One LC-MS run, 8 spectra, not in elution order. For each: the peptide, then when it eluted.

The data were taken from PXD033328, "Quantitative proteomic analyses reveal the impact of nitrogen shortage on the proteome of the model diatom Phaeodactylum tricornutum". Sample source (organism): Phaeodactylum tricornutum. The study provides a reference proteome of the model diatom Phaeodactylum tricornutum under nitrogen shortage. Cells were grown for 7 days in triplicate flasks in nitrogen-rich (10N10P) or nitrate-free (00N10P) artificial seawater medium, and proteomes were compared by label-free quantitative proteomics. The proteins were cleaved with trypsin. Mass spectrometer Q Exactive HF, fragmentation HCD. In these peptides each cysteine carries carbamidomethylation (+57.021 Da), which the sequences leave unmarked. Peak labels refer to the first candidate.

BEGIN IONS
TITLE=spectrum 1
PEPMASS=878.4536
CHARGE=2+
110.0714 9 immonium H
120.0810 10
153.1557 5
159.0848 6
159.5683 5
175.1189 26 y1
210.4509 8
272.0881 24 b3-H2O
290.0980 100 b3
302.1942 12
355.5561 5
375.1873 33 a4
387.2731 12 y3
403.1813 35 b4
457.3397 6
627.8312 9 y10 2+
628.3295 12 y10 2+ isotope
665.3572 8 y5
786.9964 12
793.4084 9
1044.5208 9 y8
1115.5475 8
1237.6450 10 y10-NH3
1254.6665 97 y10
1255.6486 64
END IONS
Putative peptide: SSDLVPLNHQYDVLR 99%
tR = 59.5 min

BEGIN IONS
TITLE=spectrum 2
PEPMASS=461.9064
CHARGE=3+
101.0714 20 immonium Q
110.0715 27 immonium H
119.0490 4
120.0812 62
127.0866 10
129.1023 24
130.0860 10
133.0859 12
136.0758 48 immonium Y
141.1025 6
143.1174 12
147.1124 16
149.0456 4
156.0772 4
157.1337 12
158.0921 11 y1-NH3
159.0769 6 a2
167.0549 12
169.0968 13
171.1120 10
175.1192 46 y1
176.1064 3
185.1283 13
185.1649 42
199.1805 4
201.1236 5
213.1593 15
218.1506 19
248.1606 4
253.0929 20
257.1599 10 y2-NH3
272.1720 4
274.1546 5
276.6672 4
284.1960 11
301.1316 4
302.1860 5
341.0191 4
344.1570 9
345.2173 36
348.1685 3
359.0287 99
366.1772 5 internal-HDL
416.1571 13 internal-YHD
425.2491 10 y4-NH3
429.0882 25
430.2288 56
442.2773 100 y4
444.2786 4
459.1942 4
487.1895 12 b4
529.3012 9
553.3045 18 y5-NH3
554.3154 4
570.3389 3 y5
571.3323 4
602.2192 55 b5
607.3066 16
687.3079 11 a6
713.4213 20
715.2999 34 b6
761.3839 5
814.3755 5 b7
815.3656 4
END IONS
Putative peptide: DAYHDLVQPAVR 99%
tR = 39.2 min

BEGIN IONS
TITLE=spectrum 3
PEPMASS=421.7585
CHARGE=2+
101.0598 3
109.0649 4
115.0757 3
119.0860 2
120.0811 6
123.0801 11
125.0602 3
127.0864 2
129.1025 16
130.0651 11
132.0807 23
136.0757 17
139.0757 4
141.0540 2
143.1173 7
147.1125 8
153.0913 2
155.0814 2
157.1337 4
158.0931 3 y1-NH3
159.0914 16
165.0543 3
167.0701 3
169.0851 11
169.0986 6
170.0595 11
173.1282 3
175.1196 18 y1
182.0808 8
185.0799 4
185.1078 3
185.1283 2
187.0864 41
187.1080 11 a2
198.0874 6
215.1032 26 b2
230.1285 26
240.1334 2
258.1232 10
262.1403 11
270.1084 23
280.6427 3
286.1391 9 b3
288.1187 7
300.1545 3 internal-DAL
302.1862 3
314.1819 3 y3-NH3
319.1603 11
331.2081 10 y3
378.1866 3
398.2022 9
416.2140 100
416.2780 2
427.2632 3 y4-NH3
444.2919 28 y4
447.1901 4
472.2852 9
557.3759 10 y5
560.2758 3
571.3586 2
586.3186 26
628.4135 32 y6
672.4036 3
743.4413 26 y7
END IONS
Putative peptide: VDALLGVR 99%
tR = 40.6 min

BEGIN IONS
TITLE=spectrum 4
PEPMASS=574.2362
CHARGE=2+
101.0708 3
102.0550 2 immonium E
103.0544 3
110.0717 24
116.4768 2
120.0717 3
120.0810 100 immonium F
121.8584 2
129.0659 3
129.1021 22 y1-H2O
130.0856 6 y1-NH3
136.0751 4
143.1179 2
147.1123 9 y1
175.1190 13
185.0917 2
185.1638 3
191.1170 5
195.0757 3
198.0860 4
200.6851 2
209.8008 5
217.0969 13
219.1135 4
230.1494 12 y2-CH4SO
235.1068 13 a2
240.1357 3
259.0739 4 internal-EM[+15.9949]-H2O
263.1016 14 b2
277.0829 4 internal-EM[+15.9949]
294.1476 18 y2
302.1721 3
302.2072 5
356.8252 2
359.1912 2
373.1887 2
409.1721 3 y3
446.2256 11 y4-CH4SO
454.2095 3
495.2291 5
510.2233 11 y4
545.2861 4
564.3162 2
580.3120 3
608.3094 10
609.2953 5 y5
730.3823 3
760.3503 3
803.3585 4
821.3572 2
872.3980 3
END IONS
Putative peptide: FDEM[+15.9949]VTDM[+15.9949]K 99%
tR = 16.9 min

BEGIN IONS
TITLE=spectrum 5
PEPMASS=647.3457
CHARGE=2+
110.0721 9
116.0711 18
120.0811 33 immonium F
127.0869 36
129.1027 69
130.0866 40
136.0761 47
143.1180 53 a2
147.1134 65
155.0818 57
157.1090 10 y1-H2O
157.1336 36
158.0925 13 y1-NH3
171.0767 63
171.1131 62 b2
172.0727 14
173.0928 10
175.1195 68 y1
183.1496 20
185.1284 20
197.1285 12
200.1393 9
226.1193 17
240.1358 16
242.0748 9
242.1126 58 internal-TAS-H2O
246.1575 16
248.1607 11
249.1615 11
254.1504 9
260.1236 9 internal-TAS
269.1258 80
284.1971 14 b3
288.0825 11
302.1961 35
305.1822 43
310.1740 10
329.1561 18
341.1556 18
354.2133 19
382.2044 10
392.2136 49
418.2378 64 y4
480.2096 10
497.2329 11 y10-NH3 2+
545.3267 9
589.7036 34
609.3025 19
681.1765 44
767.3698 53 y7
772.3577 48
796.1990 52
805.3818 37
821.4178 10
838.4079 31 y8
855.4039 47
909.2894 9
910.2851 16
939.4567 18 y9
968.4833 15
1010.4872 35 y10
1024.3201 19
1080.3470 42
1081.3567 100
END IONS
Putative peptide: AVLATASFDGSVR 99%
tR = 45.7 min

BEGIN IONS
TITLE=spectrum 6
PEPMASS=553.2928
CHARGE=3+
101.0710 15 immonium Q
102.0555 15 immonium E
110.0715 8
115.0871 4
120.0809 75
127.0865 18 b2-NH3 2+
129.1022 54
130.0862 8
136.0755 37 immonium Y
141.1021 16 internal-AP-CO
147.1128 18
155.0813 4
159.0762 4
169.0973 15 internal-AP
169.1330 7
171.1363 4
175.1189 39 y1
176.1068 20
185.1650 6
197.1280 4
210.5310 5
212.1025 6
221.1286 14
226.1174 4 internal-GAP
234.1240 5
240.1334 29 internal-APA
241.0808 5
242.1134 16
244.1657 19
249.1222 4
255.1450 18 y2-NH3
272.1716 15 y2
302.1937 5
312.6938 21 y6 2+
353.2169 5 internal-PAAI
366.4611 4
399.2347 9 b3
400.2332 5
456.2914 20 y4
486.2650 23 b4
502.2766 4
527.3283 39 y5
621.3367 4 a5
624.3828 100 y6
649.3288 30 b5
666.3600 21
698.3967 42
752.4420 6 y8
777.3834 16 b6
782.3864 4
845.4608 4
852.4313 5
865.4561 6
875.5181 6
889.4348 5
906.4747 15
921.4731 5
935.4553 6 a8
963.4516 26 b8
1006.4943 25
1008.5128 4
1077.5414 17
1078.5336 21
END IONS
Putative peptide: RIESYQEGAPAAIPR 99%
tR = 30.8 min

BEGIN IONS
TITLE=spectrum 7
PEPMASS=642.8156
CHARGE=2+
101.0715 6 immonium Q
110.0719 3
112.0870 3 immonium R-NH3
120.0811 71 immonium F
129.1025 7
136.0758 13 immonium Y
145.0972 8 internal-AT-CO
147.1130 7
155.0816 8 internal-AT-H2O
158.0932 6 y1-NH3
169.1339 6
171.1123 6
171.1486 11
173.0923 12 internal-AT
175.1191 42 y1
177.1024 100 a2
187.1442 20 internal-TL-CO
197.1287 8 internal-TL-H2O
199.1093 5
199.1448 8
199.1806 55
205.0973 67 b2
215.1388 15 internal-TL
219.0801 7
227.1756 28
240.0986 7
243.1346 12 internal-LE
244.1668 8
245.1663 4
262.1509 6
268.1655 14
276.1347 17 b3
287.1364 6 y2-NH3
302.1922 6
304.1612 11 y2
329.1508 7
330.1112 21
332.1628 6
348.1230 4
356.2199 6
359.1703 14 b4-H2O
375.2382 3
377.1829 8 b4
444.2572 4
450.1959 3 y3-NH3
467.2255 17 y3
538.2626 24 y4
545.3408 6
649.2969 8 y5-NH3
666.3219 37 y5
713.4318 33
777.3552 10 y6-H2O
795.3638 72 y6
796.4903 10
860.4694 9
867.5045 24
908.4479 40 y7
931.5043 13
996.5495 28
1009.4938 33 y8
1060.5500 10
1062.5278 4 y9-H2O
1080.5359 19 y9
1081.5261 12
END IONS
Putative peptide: GFATLEQAYER 99%
tR = 50.9 min

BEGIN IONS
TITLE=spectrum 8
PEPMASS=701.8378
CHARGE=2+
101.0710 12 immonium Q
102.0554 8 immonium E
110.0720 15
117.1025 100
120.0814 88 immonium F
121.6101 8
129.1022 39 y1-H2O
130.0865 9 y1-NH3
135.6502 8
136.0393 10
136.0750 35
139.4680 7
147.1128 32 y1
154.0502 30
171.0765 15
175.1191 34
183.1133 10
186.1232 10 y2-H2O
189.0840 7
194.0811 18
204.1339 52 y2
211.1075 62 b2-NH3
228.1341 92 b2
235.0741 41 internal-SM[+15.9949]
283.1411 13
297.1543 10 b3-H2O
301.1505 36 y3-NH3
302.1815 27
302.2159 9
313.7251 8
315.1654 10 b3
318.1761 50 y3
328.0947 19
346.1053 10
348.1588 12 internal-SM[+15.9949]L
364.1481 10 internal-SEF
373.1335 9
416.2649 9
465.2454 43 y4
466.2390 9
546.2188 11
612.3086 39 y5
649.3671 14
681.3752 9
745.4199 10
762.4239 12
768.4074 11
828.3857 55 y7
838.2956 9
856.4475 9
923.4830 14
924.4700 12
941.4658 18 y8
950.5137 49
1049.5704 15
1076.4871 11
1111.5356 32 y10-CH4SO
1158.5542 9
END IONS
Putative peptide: VQSM[+15.9949]LSEFFNGK 99%
tR = 66.7 min